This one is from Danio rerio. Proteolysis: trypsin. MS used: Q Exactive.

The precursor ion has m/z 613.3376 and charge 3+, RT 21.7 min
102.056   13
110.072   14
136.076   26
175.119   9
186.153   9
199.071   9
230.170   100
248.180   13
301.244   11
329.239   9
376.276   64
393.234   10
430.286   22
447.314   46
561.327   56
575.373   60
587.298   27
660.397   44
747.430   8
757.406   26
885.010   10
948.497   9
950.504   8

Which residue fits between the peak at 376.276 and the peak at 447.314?
The residue matching the gap of 71.038 is alanine (A), residue mass 71.037.

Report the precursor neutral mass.
1836.991 Da, i.e. (m/z − 1.00728) × 3.

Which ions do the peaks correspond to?
tag ion at 230.170, y1 at 376.276, y4 at 575.373, b3 at 561.327, y2 at 447.314, b4 at 660.397, b2 at 430.286, immonium E at 102.056, a1 at 301.244, b1 at 329.239, b8 at 948.497, b5 at 747.430

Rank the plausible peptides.
(+229.16)-VTMVSSGGSEVGAAK(+229.16) - almost certain, 99%

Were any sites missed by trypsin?
No missed sites.

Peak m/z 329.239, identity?
That peak, m/z 329.239, is b1: the first residue (V), charge 1+.